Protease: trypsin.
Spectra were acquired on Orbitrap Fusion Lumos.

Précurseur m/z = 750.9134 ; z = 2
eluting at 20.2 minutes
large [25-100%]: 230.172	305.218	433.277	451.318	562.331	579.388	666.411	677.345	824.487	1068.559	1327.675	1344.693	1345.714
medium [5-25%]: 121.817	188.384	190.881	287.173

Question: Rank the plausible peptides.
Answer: [TMTpro]-QEDGTSQK[TMTpro]
Reliability: confident, 99%

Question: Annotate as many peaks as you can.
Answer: {"whole tag": 305.218, "b1": 433.277, "y1": 451.318, "b2": 562.331, "y2": 579.388, "y3": 666.411, "b3": 677.345, "y5": 824.487, "y7": 1068.559}

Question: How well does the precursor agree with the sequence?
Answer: Calculation gives m/z 750.9111, hence an error of +3.0 ppm.

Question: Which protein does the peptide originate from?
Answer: Tyrosine-protein kinase Mer (Mertk, Q60805), residues 603 to 610.

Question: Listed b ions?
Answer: b1, b2 and b3.

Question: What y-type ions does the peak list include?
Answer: y1, y2, y3, y5 and y7.